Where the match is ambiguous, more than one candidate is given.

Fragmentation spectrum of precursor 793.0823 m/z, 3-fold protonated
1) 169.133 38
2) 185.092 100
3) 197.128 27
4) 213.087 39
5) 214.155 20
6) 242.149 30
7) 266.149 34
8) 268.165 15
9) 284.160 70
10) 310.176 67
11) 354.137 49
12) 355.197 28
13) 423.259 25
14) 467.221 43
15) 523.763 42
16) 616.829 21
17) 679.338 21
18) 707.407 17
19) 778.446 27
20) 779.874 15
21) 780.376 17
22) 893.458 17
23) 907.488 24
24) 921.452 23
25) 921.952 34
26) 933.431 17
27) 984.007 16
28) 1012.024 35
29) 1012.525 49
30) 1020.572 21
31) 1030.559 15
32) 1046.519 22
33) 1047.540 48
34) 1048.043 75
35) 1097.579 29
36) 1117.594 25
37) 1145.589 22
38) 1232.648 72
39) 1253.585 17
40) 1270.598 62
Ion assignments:
m/z 185.092: b2
m/z 1048.043: y20^2+ isotope
m/z 1232.648: y11
m/z 284.160: b3
m/z 310.176: y2
m/z 1012.525: y19^2+ isotope
m/z 1047.540: y20^2+
m/z 213.087: internal PD
m/z 169.133: internal PV-CO
m/z 1012.024: y19^2+
m/z 266.149: b3-H2O
m/z 355.197: b4
m/z 778.446: y7
m/z 197.128: internal PV
m/z 423.259: y3
m/z 1117.594: y10-H2O
m/z 907.488: y8
m/z 1145.589: b12
m/z 1046.519: b11
m/z 1020.572: y9
m/z 616.829: y11^2+
m/z 707.407: y6
m/z 933.431: b10
m/z 268.165: internal PVA
ID: SPVAGAADILLVPDIEAGNILYK + a calcium ion in place of two protons (+37.947 Da) (site open) (90%)
Source protein: Phosphate butyryltransferase (ptb2, B5YA15)
Protein positions: 232-254
Protein's organism: Coprothermobacter proteolyticus
Measured neutral mass: 2376.225 Da

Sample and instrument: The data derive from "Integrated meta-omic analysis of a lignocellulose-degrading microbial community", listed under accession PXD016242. Sample details: organism: SEM1b microbial consortium (Ruminiclostridium thermocellum, Coprothermobacter proteolyticus, Methanothermobacter thermautotrophicus and others); material: cells from culture; medium: spruce cellulose medium; time: 13 h. Enzyme: trypsin. Setup: Q Exactive, HCD.